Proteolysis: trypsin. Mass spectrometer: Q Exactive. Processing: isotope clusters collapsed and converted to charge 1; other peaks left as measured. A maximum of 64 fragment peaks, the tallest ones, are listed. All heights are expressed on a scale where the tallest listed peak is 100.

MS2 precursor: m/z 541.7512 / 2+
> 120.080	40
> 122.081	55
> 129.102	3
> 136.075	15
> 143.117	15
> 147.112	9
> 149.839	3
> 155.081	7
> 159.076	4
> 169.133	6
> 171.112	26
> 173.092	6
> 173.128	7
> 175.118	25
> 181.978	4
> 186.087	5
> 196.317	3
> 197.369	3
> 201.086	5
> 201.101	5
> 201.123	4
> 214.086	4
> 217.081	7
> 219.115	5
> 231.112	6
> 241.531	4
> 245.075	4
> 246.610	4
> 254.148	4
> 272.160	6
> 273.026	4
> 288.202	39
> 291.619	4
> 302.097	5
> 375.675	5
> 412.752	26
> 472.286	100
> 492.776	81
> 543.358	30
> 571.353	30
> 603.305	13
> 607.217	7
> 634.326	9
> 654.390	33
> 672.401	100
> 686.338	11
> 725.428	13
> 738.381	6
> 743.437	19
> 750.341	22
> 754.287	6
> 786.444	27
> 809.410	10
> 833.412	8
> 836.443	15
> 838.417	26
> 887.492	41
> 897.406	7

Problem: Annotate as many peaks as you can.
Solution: 175.118 = y1+; 288.202 = y2+; 603.305 = y5+; 750.341 = y6+; 375.675 = y6++; 897.406 = y7+; 186.087 = b2+; 833.412 = y7-CH4SO+; 120.080 = imm. F

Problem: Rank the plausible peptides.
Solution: NAFM[Oxidation]EADLR
Confidence in the match: 99%
Also possible: none found

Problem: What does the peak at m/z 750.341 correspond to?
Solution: Ion: y6+. m/z: 750.341. Corresponds to the last 6 residues (MEADLR), charge 1+.

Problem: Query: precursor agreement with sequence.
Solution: m/z (calc) = 541.7504; error = +1.5 ppm.

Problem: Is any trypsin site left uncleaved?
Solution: No missed cleavages.

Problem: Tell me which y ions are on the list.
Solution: y1, y2, y5, y6 and y7.